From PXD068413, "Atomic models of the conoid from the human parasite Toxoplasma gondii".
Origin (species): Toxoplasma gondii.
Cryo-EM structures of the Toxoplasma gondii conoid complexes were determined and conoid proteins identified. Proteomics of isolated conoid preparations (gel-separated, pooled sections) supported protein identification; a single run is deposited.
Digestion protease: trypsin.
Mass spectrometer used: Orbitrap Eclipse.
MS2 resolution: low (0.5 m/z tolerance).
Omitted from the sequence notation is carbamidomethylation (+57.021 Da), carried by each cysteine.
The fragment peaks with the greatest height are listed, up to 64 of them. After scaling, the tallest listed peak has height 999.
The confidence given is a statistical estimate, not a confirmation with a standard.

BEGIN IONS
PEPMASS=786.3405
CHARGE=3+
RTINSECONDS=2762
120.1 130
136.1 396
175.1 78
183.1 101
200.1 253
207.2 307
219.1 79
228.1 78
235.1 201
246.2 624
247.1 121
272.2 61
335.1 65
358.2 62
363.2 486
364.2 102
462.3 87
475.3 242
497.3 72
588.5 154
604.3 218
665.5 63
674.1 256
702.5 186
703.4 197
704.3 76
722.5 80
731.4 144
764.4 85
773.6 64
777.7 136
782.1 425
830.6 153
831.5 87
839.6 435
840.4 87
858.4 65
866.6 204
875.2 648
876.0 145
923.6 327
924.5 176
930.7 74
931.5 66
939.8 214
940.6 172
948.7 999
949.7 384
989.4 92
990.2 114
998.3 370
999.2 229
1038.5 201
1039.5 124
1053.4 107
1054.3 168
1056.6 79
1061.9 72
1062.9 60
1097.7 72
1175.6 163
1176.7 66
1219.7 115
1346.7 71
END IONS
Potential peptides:
1) YAQVFADTDGNHDGYVEGGDAR (prob. 99%)
Mods: none | Elemental formula: C100H141N29O38 | Calculated mass: 2355.9992 Da | Error: +0.2 ppm | Backbone bonds with an ion: 17 of 21 | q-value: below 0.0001 | Neutral mass: 2356.000 Da | Order taken from the database: G10-N11, G14-Y15, G18-D20
Ion assignments:
120.1 → imm(F)
136.1 → imm(Y)
175.1 → y1
207.2 → a2
228.1 → y2-H2O
235.1 → b2
246.2 → y2
335.1 → a3
363.2 → b3
364.2 → b3 M+1
462.3 → b4 or y9^2
475.3 → y5
588.5 → y11^2
604.3 → y6
674.1 → y13^2
703.4 → y7
704.3 → y7 M+1
722.5 → y14-H2O^2
731.4 → y14^2
782.1 → y15^2
830.6 → y16-H2O^2
839.6 → y16^2
875.2 → y17^2
923.6 → y9
924.5 → y9 M+1
948.7 → y18^2
990.2 → b19-H2O^2
998.3 → y19^2
1038.5 → y10
1039.5 → y10 M+1
1056.6 → b20^2
1061.9 → y20^2
1097.7 → y21^2
1175.6 → y11
1176.7 → y11 M+1
1346.7 → y13